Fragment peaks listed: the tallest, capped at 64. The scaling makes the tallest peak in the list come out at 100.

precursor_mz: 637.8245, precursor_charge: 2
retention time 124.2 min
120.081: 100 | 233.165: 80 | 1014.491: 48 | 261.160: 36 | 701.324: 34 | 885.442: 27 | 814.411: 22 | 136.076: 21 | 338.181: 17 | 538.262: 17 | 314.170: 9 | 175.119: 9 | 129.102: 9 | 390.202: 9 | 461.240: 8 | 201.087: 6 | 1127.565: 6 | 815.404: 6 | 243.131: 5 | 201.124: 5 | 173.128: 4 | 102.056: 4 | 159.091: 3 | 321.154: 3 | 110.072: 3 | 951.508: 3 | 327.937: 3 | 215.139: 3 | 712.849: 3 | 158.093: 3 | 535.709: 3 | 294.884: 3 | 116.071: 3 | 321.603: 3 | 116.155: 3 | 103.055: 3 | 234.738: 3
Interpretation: FLEALYAEYR
P(correct): 99%
PTMs: none; Chemical formula: C61H87N13O17; Calculated mass: 1273.6343 Da; Mass error: +0.1 ppm; Intensity explained: 89%; Bond coverage: 8 of 9; Protein: Uncharacterized protein (LtaPh_2409100, A0A640KI98); Position in protein: 595-604; Taxon: Leishmania tarentolae
Fragment ions: {"y1 +R": 175.119, "y2 +Y": 338.181, "y4 +AE": 538.262, "y5 +Y": 701.324, "y6 +L": 814.411, "y7 +A": 885.442, "y8 +E": 1014.491, "y9 +L": 1127.565, "b2 +FL": 261.160, "b3 +E": 390.202, "b4 +A": 461.240, "y1-NH3": 158.093, "y2-NH3": 321.154, "a2": 233.165, "internal-EA": 201.087, "internal-LE-CO": 215.139, "internal-LE": 243.131, "internal-LEA": 314.170, "imm(E)": 102.056, "imm(F)": 120.081, "imm(Y)": 136.076}

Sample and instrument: The study covers Leishmania tarentolae and Trypanosoma cruzi cruzi. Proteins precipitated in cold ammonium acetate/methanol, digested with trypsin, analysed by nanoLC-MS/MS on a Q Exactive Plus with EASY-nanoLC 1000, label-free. Digestion of the proteins employed trypsin.